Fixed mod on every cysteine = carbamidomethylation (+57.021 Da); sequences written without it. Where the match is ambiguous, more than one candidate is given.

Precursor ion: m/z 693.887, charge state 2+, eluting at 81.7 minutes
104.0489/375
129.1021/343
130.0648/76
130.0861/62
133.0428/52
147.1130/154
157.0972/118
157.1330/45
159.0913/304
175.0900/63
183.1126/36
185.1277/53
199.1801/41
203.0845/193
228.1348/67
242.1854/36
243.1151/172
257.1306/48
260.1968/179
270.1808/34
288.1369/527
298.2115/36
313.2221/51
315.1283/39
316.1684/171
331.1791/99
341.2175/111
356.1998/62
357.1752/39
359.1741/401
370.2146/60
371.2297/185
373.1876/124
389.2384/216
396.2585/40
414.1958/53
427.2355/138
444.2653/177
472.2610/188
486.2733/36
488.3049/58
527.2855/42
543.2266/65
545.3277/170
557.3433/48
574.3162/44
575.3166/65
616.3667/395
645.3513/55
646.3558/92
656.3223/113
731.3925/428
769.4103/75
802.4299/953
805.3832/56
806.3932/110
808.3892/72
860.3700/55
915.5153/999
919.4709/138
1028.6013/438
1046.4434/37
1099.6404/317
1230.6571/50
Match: GVMALLADAGVELK (prob. 0.99)
Elemental formula: C61H107N15O19S
Explained intensity: 71%
Cleavages seen: 12 of 13
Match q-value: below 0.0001
Taxon: Sordaria macrospora
Annotated peaks: {"a2": 129.1021, "y1-NH3": 130.0861, "y1": 147.1130, "b2": 157.0972, "AL-CO internal": 157.1330, "MA-CO internal": 175.0900, "AL internal": 185.1277, "MA internal": 203.0845, "AGV internal": 228.1348, "y2-H2O": 242.1854, "y2": 260.1968, "b3": 288.1369, "ALL internal": 298.2115, "ADAG internal": 315.1283, "MAL internal": 316.1684, "a4": 331.1791, "AGVE internal": 357.1752, "b4": 359.1741, "y3-H2O": 371.2297, "y3": 389.2384, "a5": 444.2653, "b5": 472.2610, "y4": 488.3049, "y5": 545.3277, "y6": 616.3667, "y7": 731.3925, "y8": 802.4299, "y9": 915.5153, "y10": 1028.6013, "y11": 1099.6404}

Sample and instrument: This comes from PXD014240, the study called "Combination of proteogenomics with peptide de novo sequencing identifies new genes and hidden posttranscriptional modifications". Sample: Sordaria macrospora. Conditions of this sample: strain: R19027 (wild type); genotype: wild type; genome: PRJNA391581; material: mycelium; time: 7 days; medium: BMM liquid medium; method: trypsin digestion, pH 8. Cleaved with trypsin.